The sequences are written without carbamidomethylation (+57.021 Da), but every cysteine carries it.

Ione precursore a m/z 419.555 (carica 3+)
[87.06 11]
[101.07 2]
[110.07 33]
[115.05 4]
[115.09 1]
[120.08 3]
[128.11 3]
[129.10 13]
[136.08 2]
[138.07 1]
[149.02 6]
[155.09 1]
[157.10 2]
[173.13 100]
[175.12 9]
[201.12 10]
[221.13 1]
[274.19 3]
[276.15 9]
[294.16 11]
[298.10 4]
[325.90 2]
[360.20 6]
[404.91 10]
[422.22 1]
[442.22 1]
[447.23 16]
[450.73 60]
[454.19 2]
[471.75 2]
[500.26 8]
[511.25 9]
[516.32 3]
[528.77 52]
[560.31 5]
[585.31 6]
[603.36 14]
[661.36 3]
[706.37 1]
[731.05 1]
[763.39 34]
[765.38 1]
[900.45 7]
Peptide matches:
  SLGVHCSK(gg)VR | 99%
Modified residues: a diglycine remnant of ubiquitin on K8
Formula: C51H89N19O16S
Calculated monoisotopic mass: 1255.6455 Da
Explained intensity: 78%
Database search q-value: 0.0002
Taxon: Mus musculus
Observed mass: 1255.643 Da
Residues the ladder does not order: none
Matched peaks: 110.07 imm. H | 129.10 int(GV-CO) | 157.10 int(GV) | 173.13 a2 | 175.12 y1 | 201.12 b2 | 274.19 y2 | 294.16 int(GVH) | 298.10 int(HC) | 442.22 y6-NH3++ | 450.73 y6++ | 454.19 int(GVHC) | 500.26 y7++ | 516.32 y3 | 528.77 y8++ | 585.31 y9++ | 603.36 y4 | 763.39 y5 | 900.45 y6

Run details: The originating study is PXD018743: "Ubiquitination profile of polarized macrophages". Organism: Mus musculus. Experimental condition: material: macrophages; treatment: interleukin-4; extract: K-ε-GG ubiquitin remnant peptide enrichment. Digestion protease: trypsin. The mass spectrometer used was Q Exactive, with HCD as the fragmentation method.